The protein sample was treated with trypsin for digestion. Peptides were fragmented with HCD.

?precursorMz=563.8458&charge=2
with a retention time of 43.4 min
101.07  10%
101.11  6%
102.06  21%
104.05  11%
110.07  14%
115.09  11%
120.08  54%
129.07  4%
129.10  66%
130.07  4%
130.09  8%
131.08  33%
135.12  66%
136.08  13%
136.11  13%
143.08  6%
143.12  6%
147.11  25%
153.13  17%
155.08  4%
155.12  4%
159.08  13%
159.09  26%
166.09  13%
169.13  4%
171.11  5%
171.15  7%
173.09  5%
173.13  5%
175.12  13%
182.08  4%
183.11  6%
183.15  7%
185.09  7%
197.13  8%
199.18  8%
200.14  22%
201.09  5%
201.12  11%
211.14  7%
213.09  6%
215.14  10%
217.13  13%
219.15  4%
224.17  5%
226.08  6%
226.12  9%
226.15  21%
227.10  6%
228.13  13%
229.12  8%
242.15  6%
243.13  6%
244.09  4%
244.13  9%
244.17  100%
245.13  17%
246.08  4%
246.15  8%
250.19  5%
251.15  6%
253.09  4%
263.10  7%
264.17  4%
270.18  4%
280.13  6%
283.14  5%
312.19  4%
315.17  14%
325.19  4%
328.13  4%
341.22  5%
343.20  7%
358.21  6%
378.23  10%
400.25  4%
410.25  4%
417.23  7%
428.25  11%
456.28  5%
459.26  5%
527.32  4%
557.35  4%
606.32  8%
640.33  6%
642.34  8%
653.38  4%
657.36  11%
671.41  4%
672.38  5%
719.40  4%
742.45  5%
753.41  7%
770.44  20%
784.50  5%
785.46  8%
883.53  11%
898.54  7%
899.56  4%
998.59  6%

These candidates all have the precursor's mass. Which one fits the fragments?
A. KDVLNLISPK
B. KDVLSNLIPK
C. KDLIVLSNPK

KDVLSNLIPK (B). In terms of matched b and y ions, the counts are 9 for A, 11 for B and 6 for C.

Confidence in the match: confident
Matched peaks: y2 244.17; y1-H2O 129.10; y1 147.11; y2-H2O 226.15; b7 770.44; internal LSN 315.17; b6 657.36; internal LSNL 428.25; b8 883.53; b2-H2O 226.12; b2 244.13; y1-NH3 130.09; b3 343.20; b7-NH3 753.41; b2-NH3 227.10; b6-NH3 640.33; y9 998.59; a1 101.11; internal NLI 341.22; b4 456.28; a7 742.45; y7 784.50; y6 671.41; b3-H2O 325.19